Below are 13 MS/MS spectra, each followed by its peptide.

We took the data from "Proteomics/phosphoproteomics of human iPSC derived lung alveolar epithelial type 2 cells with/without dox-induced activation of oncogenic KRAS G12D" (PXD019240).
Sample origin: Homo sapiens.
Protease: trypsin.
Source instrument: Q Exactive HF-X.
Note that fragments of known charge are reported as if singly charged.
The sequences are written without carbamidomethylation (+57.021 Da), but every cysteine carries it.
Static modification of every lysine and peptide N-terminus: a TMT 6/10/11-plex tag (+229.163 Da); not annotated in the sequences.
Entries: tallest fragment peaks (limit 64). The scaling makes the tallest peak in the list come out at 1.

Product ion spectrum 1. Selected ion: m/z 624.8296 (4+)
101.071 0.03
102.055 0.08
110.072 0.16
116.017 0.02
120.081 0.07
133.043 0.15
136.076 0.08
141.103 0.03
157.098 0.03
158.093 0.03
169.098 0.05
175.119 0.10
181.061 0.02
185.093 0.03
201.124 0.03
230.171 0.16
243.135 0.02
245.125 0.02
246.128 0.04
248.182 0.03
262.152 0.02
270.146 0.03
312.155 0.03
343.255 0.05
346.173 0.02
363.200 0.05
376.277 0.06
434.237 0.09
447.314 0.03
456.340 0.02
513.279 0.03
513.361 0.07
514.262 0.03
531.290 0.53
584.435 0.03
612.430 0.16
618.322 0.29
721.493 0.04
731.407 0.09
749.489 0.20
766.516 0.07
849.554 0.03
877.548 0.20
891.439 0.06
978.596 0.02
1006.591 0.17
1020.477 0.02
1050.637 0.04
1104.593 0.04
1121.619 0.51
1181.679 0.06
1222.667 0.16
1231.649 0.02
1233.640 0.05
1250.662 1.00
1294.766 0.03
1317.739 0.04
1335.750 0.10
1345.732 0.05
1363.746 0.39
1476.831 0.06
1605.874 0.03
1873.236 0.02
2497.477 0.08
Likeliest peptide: IIGVHQEDELLECLSPATSR (99%)
Chemical formula: C104[13C]4H179N28[15N]O36S; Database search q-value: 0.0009
Ions assigned: 175.119 (y1), 262.152 (y2), 363.200 (y3), 434.237 (y4), 531.290 (y5), 618.322 (y6), 731.407 (y7), 891.439 (y8), 1020.477 (y9), 343.255 (b1), 456.340 (b2), 513.361 (b3), 612.430 (b4), 749.489 (b5), 877.548 (b6), 1006.591 (b7), 1121.619 (b8), 1250.662 (b9), 1363.746 (b10), 1476.831 (b11), 1605.874 (b12), 158.093 (y1-NH3), 245.125 (y2-NH3), 346.173 (y3-NH3), 513.279 (y5-H2O), 514.262 (y5-NH3), 1104.593 (b8-NH3), 1233.640 (b9-NH3), 1345.732 (b10-H2O), 584.435 (a4), 721.493 (a5), 849.554 (a6), 978.596 (a7), 1222.667 (a9), 1335.750 (a10), 141.103 (int. PA-CO), 157.098 (int. GV), 169.098 (int. PA), 185.093 (int. SP), 201.124 (int. LS), 243.135 (int. EL), 270.146 (int. PAT), 101.071 (immonium Q), 102.055 (immonium E), 110.072 (immonium H), 133.043 (immonium C(cam)), 230.171 (tag ion)

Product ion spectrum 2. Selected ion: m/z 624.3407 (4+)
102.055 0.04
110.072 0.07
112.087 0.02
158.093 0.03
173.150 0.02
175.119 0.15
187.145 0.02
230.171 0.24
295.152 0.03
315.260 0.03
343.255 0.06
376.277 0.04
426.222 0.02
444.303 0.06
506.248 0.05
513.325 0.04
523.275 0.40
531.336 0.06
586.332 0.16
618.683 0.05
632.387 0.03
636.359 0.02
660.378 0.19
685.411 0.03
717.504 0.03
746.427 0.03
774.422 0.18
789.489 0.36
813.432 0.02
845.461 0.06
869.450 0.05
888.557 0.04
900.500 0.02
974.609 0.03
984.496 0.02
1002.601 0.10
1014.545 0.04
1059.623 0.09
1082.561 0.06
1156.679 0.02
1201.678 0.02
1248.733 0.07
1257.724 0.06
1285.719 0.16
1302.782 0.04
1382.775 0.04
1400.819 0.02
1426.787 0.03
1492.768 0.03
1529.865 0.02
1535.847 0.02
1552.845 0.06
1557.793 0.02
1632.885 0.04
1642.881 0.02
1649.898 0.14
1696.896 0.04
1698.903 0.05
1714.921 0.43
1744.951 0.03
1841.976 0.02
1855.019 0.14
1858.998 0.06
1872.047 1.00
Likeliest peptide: ITSENAPTKETNNIPNHR (99%)
Chemical formula: C100[13C]8H178N30[15N]2O35; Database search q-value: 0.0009
Ions assigned: 175.119 (y1), 426.222 (y3), 523.275 (y4), 636.359 (y5), 1552.845 (y11), 1649.898 (y12), 343.255 (b1), 444.303 (b2), 531.336 (b3), 660.378 (b4), 774.422 (b5), 845.461 (b6), 1400.819 (b9), 1529.865 (b10), 1744.951 (b12), 1858.998 (b13), 158.093 (y1-NH3), 295.152 (y2-NH3), 506.248 (y4-NH3), 1632.885 (y12-NH3), 513.325 (b3-H2O), 1841.976 (b13-NH3), 315.260 (a1), 632.387 (a4), 746.427 (a5), 685.411 (int. PTKE), 900.500 (int. PTKETN), 102.055 (immonium E), 110.072 (immonium H), 112.087 (immonium R-NH3), 230.171 (tag ion)

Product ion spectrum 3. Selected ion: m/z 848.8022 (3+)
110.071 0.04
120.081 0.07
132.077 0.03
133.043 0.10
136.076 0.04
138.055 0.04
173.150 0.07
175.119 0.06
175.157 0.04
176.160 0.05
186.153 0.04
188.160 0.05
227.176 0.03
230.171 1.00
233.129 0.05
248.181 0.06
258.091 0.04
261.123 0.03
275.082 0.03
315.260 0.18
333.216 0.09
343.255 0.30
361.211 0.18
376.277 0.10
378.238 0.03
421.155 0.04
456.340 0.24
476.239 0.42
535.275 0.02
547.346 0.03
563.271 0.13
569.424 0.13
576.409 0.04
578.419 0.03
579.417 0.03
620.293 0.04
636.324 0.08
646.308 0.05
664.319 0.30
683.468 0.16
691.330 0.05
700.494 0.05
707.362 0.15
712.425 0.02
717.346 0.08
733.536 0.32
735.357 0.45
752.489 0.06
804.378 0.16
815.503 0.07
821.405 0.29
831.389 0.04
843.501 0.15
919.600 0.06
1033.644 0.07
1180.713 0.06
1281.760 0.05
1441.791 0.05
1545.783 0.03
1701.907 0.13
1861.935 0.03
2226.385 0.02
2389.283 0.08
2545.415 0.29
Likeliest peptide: ILLNCPYCTFNADKK (99%)
Chemical formula: C106[13C]12H189N24[15N]3O30S2; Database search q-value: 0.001
Ions assigned: 376.277 (y1), 733.536 (y2), 919.600 (y4), 1033.644 (y5), 1180.713 (y6), 1281.760 (y7), 1441.791 (y8), 1701.907 (y10), 1861.935 (y11), 343.255 (b1), 456.340 (b2), 569.424 (b3), 683.468 (b4), 843.501 (b5), 315.260 (a1), 815.503 (a5), 421.155 (int. CPY), 120.081 (immonium F), 133.043 (immonium C(cam)), 136.076 (immonium Y), 230.171 (tag ion)

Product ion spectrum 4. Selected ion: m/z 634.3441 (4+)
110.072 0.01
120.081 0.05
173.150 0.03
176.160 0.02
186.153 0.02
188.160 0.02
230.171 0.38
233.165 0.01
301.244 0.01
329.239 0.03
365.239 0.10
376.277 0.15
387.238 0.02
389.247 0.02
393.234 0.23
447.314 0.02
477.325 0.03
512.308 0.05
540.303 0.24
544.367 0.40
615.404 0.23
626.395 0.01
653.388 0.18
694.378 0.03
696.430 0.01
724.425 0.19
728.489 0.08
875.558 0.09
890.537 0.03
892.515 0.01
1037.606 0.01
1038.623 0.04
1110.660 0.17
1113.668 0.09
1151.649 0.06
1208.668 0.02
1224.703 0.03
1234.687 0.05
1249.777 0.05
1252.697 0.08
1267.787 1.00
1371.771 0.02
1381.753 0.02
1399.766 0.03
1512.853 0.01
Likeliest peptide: KTSDFNTFLAQEGCTK (90%)
Chemical formula: C103[13C]12H183N24[15N]3O34S; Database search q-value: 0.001
Ions assigned: 376.277 (y1), 477.325 (y2), 694.378 (y4), 890.537 (b4), 1037.606 (b5), 1151.649 (b6), 1252.697 (b7), 1399.766 (b8), 1512.853 (b9), 1234.687 (b7-H2O), 1381.753 (b8-H2O), 1224.703 (a7), 1371.771 (a8), 120.081 (immonium F), 230.171 (tag ion)

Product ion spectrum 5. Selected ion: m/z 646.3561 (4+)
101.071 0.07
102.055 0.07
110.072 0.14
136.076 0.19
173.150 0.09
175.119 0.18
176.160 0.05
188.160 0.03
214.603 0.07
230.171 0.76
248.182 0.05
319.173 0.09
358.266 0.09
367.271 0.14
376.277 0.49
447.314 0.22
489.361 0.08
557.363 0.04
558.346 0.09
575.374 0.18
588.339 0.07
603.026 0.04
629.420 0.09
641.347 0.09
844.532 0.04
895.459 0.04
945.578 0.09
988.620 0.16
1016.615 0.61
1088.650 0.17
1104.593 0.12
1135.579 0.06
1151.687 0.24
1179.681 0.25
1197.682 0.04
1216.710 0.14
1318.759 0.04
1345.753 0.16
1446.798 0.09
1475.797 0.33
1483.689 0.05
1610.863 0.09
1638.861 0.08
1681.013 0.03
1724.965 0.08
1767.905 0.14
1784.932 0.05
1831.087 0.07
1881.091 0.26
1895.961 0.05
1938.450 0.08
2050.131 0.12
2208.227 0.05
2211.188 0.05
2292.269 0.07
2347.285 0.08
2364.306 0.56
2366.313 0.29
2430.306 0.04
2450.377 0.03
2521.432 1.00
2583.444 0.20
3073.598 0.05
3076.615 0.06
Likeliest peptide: TSNQKAQEEYEQIQAK (90%)
Chemical formula: C103[13C]12H187N26[15N]3O37; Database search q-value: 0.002
Ions assigned: 376.277 (y1), 447.314 (y2), 575.374 (y3), 1088.650 (b6), 1216.710 (b7), 1345.753 (b8), 358.266 (y1-H2O), 557.363 (y3-H2O), 558.346 (y3-NH3), 101.071 (immonium Q), 102.055 (immonium E), 136.076 (immonium Y), 230.171 (tag ion)

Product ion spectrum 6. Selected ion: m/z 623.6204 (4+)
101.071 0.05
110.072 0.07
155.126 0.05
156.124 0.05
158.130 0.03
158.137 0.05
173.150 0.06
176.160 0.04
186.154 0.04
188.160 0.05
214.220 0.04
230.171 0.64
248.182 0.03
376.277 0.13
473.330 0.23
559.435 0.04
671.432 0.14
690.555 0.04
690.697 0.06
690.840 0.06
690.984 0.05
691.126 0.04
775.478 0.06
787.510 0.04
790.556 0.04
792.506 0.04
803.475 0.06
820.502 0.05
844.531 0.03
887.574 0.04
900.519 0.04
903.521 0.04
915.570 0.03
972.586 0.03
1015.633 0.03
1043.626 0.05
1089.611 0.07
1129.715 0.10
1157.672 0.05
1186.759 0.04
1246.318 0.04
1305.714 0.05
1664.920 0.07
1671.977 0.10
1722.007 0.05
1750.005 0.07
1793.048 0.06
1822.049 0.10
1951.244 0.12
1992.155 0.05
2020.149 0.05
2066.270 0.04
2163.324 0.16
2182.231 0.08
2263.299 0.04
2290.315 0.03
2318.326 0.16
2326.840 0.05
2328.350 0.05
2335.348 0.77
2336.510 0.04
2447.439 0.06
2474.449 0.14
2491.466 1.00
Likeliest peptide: ISRPHPSTAESKAPTPK (90%)
Chemical formula: C102[13C]12H190N27[15N]3O31; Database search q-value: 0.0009
Ions assigned: 376.277 (y1), 473.330 (y2), 671.432 (y4), 1186.759 (y7), 1671.977 (y12), 820.502 (b5), 1305.714 (b10), 1750.005 (b12), 803.475 (b5-NH3), 792.506 (a5), 1722.007 (a12), 2491.466 (prec), 110.072 (immonium H), 230.171 (tag ion)

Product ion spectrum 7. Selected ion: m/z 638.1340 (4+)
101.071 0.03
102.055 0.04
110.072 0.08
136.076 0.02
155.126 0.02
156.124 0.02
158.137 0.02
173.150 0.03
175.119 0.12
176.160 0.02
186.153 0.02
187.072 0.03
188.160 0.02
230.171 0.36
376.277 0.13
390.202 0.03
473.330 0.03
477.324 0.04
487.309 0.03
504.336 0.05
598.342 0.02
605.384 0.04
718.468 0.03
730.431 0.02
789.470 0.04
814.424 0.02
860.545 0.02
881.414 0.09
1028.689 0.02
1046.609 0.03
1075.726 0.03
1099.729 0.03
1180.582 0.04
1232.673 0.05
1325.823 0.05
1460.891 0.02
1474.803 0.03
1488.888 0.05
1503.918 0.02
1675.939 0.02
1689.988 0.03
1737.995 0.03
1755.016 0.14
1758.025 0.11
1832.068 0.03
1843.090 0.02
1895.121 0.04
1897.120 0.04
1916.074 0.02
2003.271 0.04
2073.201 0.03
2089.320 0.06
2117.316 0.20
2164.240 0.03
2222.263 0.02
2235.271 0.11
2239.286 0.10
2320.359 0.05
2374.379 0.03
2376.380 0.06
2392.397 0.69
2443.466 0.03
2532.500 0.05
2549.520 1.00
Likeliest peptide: CLKGEGEIEKLQTK (90%)
Chemical formula: C101[13C]16H201N23[15N]4O32S; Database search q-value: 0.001
Ions assigned: 376.277 (y1), 477.324 (y2), 605.384 (y3), 718.468 (y4), 1075.726 (y5), 1503.918 (y9), 1689.988 (y11), 390.202 (b1), 860.545 (b3), 1046.609 (b5), 1232.673 (b7), 1474.803 (b9), 1832.068 (b10), 2073.201 (b12), 2549.520 (prec), 101.071 (immonium Q), 102.055 (immonium E), 230.171 (tag ion)

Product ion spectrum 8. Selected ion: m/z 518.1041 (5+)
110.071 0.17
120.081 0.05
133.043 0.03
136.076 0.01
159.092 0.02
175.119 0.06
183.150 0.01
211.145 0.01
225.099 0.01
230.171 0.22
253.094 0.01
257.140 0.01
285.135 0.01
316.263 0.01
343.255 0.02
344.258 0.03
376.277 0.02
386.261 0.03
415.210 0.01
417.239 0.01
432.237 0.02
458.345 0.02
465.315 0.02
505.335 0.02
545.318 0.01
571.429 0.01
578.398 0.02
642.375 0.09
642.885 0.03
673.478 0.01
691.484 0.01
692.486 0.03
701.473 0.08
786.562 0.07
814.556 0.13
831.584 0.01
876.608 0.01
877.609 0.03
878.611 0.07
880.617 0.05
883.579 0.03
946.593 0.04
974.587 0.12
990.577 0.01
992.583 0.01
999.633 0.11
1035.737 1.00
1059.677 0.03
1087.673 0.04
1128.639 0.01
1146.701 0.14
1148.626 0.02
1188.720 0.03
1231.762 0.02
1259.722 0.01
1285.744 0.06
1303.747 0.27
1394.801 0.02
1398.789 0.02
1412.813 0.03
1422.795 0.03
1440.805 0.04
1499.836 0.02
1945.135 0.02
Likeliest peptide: GGKICLTDHFKPLWAR (99%)
Chemical formula: C111[13C]12H195N28[15N]3O27S; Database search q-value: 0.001
Ions assigned: 175.119 (y1), 432.237 (y3), 545.318 (y4), 642.375 (y5), 999.633 (y6), 1146.701 (y7), 1398.789 (y9), 1499.836 (y10), 701.473 (b3), 814.556 (b4), 974.587 (b5), 1087.673 (b6), 1188.720 (b7), 1303.747 (b8), 1440.805 (b9), 1945.135 (b11), 415.210 (y3-NH3), 1285.744 (b8-H2O), 1422.795 (b9-H2O), 673.478 (a3), 786.562 (a4), 946.593 (a5), 1059.677 (a6), 1412.813 (a9), 183.150 (int. PL-CO), 211.145 (int. PL), 225.099 (int. DH-CO), 253.094 (int. DH), 257.140 (int. HF-CO), 285.135 (int. HF), 505.335 (int. FK), 110.071 (immonium H), 120.081 (immonium F), 133.043 (immonium C(cam)), 159.092 (immonium W), 230.171 (tag ion)

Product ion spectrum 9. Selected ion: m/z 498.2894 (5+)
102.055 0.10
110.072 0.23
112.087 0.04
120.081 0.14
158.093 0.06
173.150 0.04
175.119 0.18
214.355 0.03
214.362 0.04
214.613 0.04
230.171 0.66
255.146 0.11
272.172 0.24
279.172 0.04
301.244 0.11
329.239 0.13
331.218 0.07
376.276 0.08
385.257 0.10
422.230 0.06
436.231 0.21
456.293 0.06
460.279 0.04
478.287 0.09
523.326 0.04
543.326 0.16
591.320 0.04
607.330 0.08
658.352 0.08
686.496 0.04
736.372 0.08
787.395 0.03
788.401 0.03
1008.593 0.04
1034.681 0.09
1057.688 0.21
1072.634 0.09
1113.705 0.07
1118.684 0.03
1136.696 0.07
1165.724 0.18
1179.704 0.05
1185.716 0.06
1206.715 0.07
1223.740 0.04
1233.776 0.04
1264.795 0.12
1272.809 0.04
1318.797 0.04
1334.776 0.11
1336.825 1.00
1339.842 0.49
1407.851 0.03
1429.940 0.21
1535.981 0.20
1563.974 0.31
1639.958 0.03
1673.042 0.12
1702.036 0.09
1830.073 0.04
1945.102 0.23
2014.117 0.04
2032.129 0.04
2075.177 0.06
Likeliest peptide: TFEELKKHEDSAIPR (99%)
Chemical formula: C103[13C]12H186N25[15N]3O32; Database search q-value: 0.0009
Ions assigned: 175.119 (y1), 272.172 (y2), 385.257 (y3), 456.293 (y4), 543.326 (y5), 658.352 (y6), 787.395 (y7), 331.218 (b1), 478.287 (b2), 607.330 (b3), 736.372 (b4), 1206.715 (b6), 1563.974 (b7), 1830.073 (b9), 1945.102 (b10), 2032.129 (b11), 158.093 (y1-NH3), 255.146 (y2-NH3), 460.279 (b2-H2O), 2014.117 (b11-H2O), 1535.981 (a7), 102.055 (immonium E), 110.072 (immonium H), 112.087 (immonium R-NH3), 120.081 (immonium F), 230.171 (tag ion), 788.401 (y7 isotope)

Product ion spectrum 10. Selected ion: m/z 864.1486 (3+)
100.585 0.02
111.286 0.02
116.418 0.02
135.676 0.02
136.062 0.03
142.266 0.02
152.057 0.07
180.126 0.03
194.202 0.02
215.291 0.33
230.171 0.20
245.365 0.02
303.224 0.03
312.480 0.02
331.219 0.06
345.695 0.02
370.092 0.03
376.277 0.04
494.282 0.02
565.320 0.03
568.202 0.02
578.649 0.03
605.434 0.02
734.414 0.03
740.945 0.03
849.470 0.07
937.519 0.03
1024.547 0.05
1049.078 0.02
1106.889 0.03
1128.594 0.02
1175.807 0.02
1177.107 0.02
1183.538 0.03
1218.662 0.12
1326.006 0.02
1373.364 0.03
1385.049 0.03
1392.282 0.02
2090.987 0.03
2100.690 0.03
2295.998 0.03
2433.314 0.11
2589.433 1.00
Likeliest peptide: TYAGGTASATKVSASSGATSK (90%)
Chemical formula: C102[13C]12H191N26[15N]3O38; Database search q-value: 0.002
Ions assigned: 376.277 (y1), 937.519 (y8), 1024.547 (y9), 740.945 (y11^2+), 1049.078 (y19^2+), 331.219 (b1), 494.282 (b2), 565.320 (b3), 734.414 (b11^2+), 180.126 (y1-NH3^2+), 303.224 (a1), 230.171 (tag ion)

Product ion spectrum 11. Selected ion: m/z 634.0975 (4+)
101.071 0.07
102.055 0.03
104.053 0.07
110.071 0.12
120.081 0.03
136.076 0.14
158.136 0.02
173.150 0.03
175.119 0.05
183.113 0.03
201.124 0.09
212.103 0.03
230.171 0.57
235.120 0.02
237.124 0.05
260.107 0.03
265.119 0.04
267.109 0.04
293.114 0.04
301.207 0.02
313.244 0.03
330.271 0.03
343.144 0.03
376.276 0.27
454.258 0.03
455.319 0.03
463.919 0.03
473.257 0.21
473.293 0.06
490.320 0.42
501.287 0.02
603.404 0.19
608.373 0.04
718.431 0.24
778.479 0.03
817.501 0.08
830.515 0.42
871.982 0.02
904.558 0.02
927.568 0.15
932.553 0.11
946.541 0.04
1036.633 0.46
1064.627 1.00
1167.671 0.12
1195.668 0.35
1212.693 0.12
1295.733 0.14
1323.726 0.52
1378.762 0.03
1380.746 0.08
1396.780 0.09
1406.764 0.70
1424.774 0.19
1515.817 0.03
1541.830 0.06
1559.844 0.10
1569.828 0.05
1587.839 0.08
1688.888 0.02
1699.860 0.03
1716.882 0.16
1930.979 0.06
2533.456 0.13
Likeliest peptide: AGDKPHMQTYEVDLNK (99%)
Chemical formula: C103[13C]12H184N25[15N]3O33S; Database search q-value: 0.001
Ions assigned: 376.276 (y1), 490.320 (y2), 603.404 (y3), 718.431 (y4), 817.501 (y5), 946.541 (y6), 301.207 (b1), 473.257 (b3), 830.515 (b4), 927.568 (b5), 1064.627 (b6), 1195.668 (b7), 1323.726 (b8), 1424.774 (b9), 1587.839 (b10), 1716.882 (b11), 1930.979 (b13), 473.293 (y2-NH3), 1406.764 (b9-H2O), 1569.828 (b10-H2O), 1699.860 (b11-NH3), 1036.633 (a6), 1167.671 (a7), 1295.733 (a8), 1396.780 (a9), 1559.844 (a10), 1688.888 (a11), 235.120 (int. PH), 237.124 (int. TY-CO), 260.107 (int. MQ), 265.119 (int. TY), 293.114 (int. YE), 455.319 (int. KP), 101.071 (immonium Q), 102.055 (immonium E), 104.053 (immonium M), 110.071 (immonium H), 136.076 (immonium Y), 230.171 (tag ion)

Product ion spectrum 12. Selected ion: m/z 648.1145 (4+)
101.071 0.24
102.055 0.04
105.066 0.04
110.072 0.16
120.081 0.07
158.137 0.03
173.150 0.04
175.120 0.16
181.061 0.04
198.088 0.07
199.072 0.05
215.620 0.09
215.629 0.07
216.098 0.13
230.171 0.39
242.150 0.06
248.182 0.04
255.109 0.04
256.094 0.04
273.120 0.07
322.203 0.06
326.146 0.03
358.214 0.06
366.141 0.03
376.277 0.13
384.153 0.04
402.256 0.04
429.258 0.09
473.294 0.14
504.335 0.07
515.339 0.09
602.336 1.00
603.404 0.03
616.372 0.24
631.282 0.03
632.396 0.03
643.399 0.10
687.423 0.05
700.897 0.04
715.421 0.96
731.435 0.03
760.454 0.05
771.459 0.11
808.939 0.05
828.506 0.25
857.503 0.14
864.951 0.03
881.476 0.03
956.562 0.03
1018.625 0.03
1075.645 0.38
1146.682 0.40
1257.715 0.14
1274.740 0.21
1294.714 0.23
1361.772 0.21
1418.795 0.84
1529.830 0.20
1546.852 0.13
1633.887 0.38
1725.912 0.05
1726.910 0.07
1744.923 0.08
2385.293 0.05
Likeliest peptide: TAAELLQSQGSQAGGSQTLKR (99%)
Chemical formula: C103[13C]8H191N31[15N]2O37; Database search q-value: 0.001
Ions assigned: 175.120 (y1), 1018.625 (y7), 1075.645 (y8), 1146.682 (y9), 1274.740 (y10), 1361.772 (y11), 1418.795 (y12), 1546.852 (y13), 1633.887 (y14), 881.476 (y15^2+), 402.256 (b2), 473.294 (b3), 602.336 (b4), 715.421 (b5), 828.506 (b6), 956.562 (b7), 1257.715 (y10-NH3), 700.897 (y12-H2O^2+), 1529.830 (y13-NH3), 808.939 (y14-NH3^2+), 1744.923 (y15-NH3), 687.423 (a5), 198.088 (int. QS-H2O), 216.098 (int. QS), 242.150 (int. LQ), 255.109 (int. SQG-H2O), 273.120 (int. SQG), 101.071 (immonium Q), 102.055 (immonium E), 230.171 (tag ion)

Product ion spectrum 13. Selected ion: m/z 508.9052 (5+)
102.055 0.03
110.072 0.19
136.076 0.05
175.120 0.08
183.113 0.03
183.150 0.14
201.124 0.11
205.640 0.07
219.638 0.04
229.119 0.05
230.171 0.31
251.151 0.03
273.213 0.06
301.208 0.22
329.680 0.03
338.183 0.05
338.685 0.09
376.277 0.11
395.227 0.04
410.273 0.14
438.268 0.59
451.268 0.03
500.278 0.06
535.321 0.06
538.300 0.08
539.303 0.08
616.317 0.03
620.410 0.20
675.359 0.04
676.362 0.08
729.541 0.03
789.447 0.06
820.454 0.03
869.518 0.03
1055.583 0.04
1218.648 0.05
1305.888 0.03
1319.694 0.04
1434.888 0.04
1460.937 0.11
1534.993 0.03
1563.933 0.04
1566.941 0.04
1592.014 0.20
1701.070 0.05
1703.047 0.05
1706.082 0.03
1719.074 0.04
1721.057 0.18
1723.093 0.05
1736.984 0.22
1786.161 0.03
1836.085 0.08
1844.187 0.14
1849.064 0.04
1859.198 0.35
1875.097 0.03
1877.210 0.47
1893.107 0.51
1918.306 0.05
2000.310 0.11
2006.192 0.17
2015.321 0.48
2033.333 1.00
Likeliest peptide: AHPLGDEGGTASKKQK (99%)
Chemical formula: C100[13C]16H194N26[15N]4O32; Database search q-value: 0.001
Ions assigned: 376.277 (y1), 1305.888 (y5), 1534.993 (y8), 1592.014 (y9), 1721.057 (y10), 1836.085 (y11), 1893.107 (y12), 2006.192 (y13), 301.208 (b1), 438.268 (b2), 219.638 (b2^2+), 535.321 (b3), 820.454 (b6), 1460.937 (y7-NH3), 1703.047 (y10-H2O), 1875.097 (y12-H2O), 273.213 (a1), 410.273 (a2), 102.055 (immonium E), 110.072 (immonium H), 230.171 (tag ion)